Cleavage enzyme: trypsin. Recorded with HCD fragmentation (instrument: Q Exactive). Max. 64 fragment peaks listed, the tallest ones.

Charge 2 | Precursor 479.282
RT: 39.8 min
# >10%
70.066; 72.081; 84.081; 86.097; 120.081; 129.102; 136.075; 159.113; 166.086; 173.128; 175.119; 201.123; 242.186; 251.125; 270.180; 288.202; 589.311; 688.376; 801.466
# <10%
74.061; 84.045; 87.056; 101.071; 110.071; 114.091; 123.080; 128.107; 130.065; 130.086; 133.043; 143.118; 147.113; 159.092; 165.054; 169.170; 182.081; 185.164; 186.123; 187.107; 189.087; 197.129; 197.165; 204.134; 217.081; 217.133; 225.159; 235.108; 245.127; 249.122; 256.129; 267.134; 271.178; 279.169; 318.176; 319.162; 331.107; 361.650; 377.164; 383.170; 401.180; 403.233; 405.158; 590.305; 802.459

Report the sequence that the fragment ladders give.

At charge 2+, a precursor m/z of 479.282 gives a neutral mass of 956.549 Da.

y ions read from the C-terminal end; the starting point is water plus a proton (19.018):
y1 175.119: +156.101 = R
y2 288.202: +113.083 = L/I
y3 403.233: +115.031 = D
y4 589.311: +186.078 = W
y5 688.376: +99.065 = V
y6 801.466: +113.090 = L/I
Taking the last y ion from MH+ leaves 156.09 = V with the terminal +57.02

Matched to (+57.02)-VLVWDLR, 956.544 Da calc. The ladders do not distinguish L from I.

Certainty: probable, 85%
Peak labels:
129.102	a1
86.097	imm L/I
288.202	y2
242.186	a2
688.376	y5
72.081	imm V
589.311	y4
270.180	b2
801.466	y6
175.119	y1
159.092	imm W
271.178	y2-NH3
401.180	internal-VWD
403.233	y3